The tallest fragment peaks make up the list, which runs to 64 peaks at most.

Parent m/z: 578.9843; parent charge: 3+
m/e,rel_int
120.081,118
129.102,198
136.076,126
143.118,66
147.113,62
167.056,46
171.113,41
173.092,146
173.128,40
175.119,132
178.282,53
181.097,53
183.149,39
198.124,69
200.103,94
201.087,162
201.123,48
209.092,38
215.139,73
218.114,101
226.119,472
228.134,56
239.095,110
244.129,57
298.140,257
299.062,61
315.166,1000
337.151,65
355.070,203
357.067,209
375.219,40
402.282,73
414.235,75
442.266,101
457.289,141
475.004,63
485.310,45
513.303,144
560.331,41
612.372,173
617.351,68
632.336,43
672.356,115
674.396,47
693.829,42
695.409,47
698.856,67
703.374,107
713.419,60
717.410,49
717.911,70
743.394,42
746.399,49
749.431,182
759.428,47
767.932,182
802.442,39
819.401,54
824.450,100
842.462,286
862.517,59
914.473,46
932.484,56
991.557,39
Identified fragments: y1 +R (175.119) | y6 (749.431) | y6 2+ (375.219) | y7 +I (862.517) | y8 +E (991.557) | y9 2+ +K (560.331) | y10 2+ +N (617.351) | y12 2+ +SI (717.410) | y13 2+ +T (767.932) | b2 +AE (201.087) | y5-H2O (674.396) | a2 (173.092) | immonium F (120.081) | y12 2+ M+1 (717.911)
Top candidate: AETSINKEIGLEFKR
Confidence: secure
Modified residues: none
Molecular formula: C76H127N21O25
Precursor error: -0.1 ppm
Explained intensity: 19%
Cleavages seen: 8 of 14
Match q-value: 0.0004
Neutral mass: 1733.931 Da
Order not shown by the fragments: A1-E2, S4-I5, G10-K14

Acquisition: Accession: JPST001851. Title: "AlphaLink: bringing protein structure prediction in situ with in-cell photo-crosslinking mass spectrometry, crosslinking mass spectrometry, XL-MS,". Taxon: Escherichia coli. Sample conditions: run type: fraction series; strain: K12; material: cells; treatment: photo-leucine labelling and in-cell UV crosslinking; dose: 0.75 mM photo-leucine; time: 22 h growth; medium: M9 minimal medium with 0.2% glucose; extract: membrane fraction, crosslinked peptides enriched by SCX and SEC; fraction: SCX20_SEC10. The enzyme used for digestion was trypsin. Acquisition was done on Orbitrap Fusion Lumos.